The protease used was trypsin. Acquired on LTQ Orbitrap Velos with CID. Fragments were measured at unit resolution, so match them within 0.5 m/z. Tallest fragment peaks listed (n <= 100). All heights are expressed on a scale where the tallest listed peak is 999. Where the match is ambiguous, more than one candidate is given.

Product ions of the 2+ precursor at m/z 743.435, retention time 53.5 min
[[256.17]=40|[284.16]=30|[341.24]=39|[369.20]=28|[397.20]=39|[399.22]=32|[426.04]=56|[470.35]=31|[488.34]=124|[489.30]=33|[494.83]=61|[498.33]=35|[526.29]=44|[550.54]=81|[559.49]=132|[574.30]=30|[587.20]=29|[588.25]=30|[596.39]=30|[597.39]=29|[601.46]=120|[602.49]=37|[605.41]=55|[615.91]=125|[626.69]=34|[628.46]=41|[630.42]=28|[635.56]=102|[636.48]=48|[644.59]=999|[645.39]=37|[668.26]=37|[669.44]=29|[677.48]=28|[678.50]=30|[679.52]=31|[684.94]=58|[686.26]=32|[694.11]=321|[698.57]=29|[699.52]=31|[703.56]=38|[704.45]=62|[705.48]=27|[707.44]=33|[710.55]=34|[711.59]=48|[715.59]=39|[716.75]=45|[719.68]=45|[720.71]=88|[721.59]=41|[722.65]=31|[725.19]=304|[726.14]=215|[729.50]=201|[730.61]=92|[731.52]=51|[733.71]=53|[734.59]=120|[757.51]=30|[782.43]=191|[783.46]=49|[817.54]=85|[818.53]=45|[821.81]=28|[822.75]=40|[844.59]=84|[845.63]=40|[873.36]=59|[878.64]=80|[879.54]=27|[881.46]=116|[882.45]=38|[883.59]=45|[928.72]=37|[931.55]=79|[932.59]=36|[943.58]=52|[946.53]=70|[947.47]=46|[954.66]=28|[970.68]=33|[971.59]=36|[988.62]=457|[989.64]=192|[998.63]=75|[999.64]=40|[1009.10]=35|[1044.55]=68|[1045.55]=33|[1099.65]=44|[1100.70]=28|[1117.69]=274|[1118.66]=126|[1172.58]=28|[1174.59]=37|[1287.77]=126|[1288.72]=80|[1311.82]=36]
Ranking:
1. VVGLEGSDKLSILR - confident
PTMs: none
Explained intensity: 57%
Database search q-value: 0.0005
Precursor neutral mass: 1484.855 Da
Order not shown by the fragments: S11-L13
Peaks accounted for:
y4+ 488.34
y5+ 601.46
y6+ 729.50
y7+ 844.59
y8+ 931.55
y9+ 988.62
y10+ 1117.69
y10++ 559.49
y11++ 615.91
y12+ 1287.77
y12++ 644.59
y13++ 694.11
b3+ 256.17
b4+ 369.20
b5+ 498.33
b8+ 757.51
b10+ 998.63
b13+ 1311.82
y6-H2O+ 711.59
y9-NH3+ 971.59
y10-H2O+ 1099.65
y10-H2O++ 550.54
y12-H2O++ 635.56
a4+ 341.24
precursor-H2O++ 734.59
y4+ 13C 489.30
y5+ 13C 602.49
y6+ 13C 730.61
y7+ 13C 845.63
y8+ 13C 932.59
y9+ 13C 989.64
b10+ 13C 999.64
y10+ 13C 1118.66
y12+ 13C 1288.72